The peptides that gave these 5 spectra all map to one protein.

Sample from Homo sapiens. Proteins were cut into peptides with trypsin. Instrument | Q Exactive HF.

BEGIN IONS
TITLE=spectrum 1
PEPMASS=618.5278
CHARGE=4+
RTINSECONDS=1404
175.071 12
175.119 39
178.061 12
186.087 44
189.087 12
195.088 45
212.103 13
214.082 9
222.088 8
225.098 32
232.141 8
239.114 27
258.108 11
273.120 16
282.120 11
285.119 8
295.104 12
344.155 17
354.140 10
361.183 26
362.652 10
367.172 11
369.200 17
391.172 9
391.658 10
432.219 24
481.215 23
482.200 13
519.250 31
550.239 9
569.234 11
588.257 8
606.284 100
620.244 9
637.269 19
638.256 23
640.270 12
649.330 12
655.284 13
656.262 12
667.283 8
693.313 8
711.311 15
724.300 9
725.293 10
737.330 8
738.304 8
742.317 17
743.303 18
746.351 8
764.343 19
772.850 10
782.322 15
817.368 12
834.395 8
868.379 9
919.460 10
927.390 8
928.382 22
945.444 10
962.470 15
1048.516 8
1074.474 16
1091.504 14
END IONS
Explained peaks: 175.119 (y1 +R); 361.183 (y3 +GE); 432.219 (y4 +A); 519.250 (y5 +S); 606.284 (y6 +S); 834.395 (y8 +AR(cit)); 962.470 (y9 +Q); 1091.504 (y10 +E); 737.330 (y14++); 772.850 (y15++ +A); 239.114 (b2 +HT); 367.172 (b3 +Q); 481.215 (b4 +N); 655.284 (b6 +SS); 742.317 (b7 +S); 927.390 (b9 +GQ); 344.155 (y3-NH3); 746.351 (y7-NH3); 817.368 (y8-NH3); 945.444 (y9-NH3); 1074.474 (y10-NH3); 693.313 (y13-NH3++); 764.343 (y15-NH3++); 550.239 (b5-H2O); 637.269 (b6-H2O); 638.256 (b6-NH3); 724.300 (b7-H2O); 725.293 (b7-NH3); 362.652 (b7-H2O++); 391.172 (b8-H2O++); 391.658 (b8-NH3++); 175.071 (int(SS)); 186.087 (int(GQ)); 225.098 (int(SH)); 258.108 (int(EQ)); 273.120 (int(SGQ)); 354.140 (int(SHE)); 482.200 (int(SHEQ))
Sequences that fit:
1) HTQNSSSGQAASSHEQAR(cit)SSAGER (probable)

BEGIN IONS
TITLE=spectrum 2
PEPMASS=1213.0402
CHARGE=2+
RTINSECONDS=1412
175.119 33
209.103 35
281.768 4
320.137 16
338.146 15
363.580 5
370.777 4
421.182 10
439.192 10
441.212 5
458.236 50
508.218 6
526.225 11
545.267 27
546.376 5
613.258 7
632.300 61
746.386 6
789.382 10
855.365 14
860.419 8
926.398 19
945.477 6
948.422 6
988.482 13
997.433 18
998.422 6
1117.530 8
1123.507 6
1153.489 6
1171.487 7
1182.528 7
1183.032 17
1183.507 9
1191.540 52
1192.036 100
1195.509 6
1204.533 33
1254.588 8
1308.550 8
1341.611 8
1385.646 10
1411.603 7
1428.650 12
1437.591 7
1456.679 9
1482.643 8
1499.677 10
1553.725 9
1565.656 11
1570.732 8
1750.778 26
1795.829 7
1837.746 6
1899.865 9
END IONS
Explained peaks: 175.119 (y1 +R); 458.236 (y4 +PGE); 545.267 (y5 +S); 632.300 (y6 +S); 789.382 (y7 +R(cit)); 860.419 (y8 +A); 988.482 (y9 +Q); 1117.530 (y10 +E); 1254.588 (y11 +H); 1341.611 (y12 +S); 1428.650 (y13 +S); 1499.677 (y14 +A); 1570.732 (y15 +A); 1899.865 (y19); 209.103 (b2 +HA); 338.146 (b3 +E); 439.192 (b4 +T); 526.225 (b5 +S); 613.258 (b6 +S); 855.365 (b9 +GGQ); 926.398 (b10 +A); 997.433 (b11 +A); 1171.487 (b13 +SS); 1308.550 (b14 +H); 1437.591 (b15 +E); 1565.656 (b16 +Q); 441.212 (y4-NH3); 1411.603 (y13-NH3); 1482.643 (y14-NH3); 320.137 (b3-H2O); 421.182 (b4-H2O); 508.218 (b5-H2O); 1153.489 (b13-H2O); 1204.533 (p-NH3++)
Sequences that fit:
1) HAETSSGGQAASSHEQAR(cit)SSPGER (probable)

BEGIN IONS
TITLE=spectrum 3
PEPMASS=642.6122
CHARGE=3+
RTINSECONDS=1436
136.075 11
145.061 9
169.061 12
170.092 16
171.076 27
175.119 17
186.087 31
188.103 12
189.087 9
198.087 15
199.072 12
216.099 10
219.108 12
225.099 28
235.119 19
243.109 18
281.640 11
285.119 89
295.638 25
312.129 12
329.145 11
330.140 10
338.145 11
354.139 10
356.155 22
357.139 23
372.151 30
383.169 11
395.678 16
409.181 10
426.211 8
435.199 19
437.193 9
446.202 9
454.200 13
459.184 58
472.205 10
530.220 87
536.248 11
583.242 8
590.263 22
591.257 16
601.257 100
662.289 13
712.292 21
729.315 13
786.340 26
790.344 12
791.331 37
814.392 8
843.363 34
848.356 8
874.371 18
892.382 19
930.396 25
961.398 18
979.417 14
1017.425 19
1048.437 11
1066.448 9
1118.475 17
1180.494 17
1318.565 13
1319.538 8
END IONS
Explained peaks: 285.119 (y2 +HE); 372.151 (y3 +S); 459.184 (y4 +S); 530.220 (y5 +A); 601.257 (y6 +A); 729.315 (y7 +Q); 786.340 (y8 +G); 843.363 (y9 +G); 930.396 (y10 +S); 1017.425 (y11 +S); 1118.475 (y12 +T); 1318.565 (y14 +AE); 216.099 (b2 +QS); 354.139 (y3-H2O); 583.242 (y6-H2O); 712.292 (y7-NH3); 198.087 (b2-H2O); 199.072 (b2-NH3); 356.155 (b4-H2O); 357.139 (b4-NH3); 454.200 (b5-NH3); 590.263 (b6-H2O); 591.257 (b6-NH3); 295.638 (b6-H2O++); 662.289 (b7-NH3); 790.344 (b8-H2O); 791.331 (b8-NH3); 395.678 (b8-H2O++); 892.382 (b9-NH3); 446.202 (b9-H2O++); 979.417 (b10-NH3); 1066.448 (b11-NH3); 1180.494 (b13-NH3); 188.103 (a2); 145.061 (int(SG)); 171.076 (int(TS-H2O)); 186.087 (int(GQ)); 189.087 (int(TS)); 225.099 (int(SH)); 235.119 (int(PH)); 243.109 (int(GGQ)); 312.129 (int(SSH)); 330.140 (int(SGGQ)); 338.145 (int(HAE)); 383.169 (int(ASSH)); 435.199 (int(PHAE)); 536.248 (int(PHAET))
Sequences that fit:
1) QSGTPHAETSSGGQAASSHE (secure)

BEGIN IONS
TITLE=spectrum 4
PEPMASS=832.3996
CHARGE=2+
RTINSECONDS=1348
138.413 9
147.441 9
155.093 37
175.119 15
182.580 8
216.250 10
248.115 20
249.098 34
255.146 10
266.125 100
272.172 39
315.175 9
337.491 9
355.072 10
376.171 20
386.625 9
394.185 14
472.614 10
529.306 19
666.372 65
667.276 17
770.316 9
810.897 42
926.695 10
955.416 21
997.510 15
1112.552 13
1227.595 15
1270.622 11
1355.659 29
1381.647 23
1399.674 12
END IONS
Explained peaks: 175.119 (y1 +R); 272.172 (y2 +P); 529.306 (y5 +SGI); 666.372 (y6 +H); 997.510 (y9 +SSR(cit)); 1112.552 (y10 +D); 1270.622 (y12 +SA); 266.125 (b2 +HQ); 394.185 (b3 +Q); 667.276 (b6 +SAD); 255.146 (y2-NH3); 1381.647 (y13-NH3); 248.115 (b2-H2O); 249.098 (b2-NH3); 376.171 (b3-H2O)
Sequences that fit:
1) HQQSADSSR(cit)HSGIPR (probable)

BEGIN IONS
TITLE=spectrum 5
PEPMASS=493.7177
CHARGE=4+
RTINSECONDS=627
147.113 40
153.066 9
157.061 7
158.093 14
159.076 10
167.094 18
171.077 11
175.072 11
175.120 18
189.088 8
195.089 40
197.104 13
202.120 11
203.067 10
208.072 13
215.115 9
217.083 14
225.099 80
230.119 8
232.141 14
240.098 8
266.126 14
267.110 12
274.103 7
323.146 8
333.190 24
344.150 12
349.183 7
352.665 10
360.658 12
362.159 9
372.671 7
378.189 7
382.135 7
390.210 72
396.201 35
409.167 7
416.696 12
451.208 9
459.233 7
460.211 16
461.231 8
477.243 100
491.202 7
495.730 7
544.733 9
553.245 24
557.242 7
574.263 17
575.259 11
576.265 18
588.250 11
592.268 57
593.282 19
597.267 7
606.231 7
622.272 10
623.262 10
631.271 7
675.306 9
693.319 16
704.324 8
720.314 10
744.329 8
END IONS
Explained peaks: 175.120 (y1 +R); 232.141 (y2 +G); 333.190 (y3 +T); 390.210 (y4 +G); 477.243 (y5 +S); 592.268 (y6 +D); 693.319 (y7 +T); 195.089 (b2 +HG); 576.265 (b5 +SR(cit)H); 704.324 (b6 +Q); 352.665 (b6++); 416.696 (b7++ +Q); 460.211 (b8++ +S); 495.730 (b9++ +A); 553.245 (b10++ +D); 158.093 (y1-NH3); 215.115 (y2-NH3); 459.233 (y5-H2O); 230.119 (y5-H2O++); 574.263 (y6-H2O); 675.306 (y7-H2O); 344.150 (b6-NH3++); 451.208 (b8-H2O++); 544.733 (b10-NH3++); 588.250 (b11-NH3++); 631.271 (b12-H2O++); 167.094 (a2); 157.061 (int(SS-H2O)); 159.076 (int(SA)); 171.077 (int(ST-H2O)); 175.072 (int(SS)); 189.088 (int(ST)); 203.067 (int(DS)); 217.083 (int(TD)); 266.126 (int(HQ)); 274.103 (int(SAD))
Sequences that fit:
1) HGSR(cit)HQQSADSSTDSGTGR (probable)

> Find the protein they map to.
Filaggrin (FLG, P20930).